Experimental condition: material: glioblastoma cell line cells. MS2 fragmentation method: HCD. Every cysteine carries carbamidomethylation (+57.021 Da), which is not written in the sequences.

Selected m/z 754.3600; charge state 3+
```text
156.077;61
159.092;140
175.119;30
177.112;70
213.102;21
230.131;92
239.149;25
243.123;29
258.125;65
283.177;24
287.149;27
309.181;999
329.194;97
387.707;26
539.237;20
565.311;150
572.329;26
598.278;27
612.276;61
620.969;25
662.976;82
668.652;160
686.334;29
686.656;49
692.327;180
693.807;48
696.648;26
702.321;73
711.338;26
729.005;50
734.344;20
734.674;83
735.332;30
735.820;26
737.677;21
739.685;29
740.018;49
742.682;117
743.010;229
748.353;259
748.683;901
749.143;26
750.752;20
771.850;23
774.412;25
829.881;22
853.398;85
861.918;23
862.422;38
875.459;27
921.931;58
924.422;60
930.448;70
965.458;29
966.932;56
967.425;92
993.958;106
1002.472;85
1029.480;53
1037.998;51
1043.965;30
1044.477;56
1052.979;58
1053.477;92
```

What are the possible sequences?
WAGSHSMRYFYTAMSRPGR 99%

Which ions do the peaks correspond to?
mz,ion
175.119,y1
329.194,y3
572.329,y5
774.412,y7
387.707,y7^2+
875.459,y8
861.918,y14^2+
930.448,y15^2+
1002.472,y17^2+
668.652,y17^3+
1037.998,y18^2+
692.327,y18^3+
258.125,b2
539.237,b5
612.276,b10^2+
693.807,b11^2+
966.932,b16^2+
1043.965,b18^2+
686.334,y6-17
853.398,y14-17^2+
921.931,y15-17^2+
965.458,y16-17^2+
993.958,y17-17^2+
1029.480,y18-17^2+
735.332,b12-18^2+
735.820,b12-17^2+
230.131,a2
287.149,a3
748.353,precursor-18^3+
748.683,precursor-17^3+
598.278,int MRYF
159.092,immonium W
862.422,y14^2+ isotope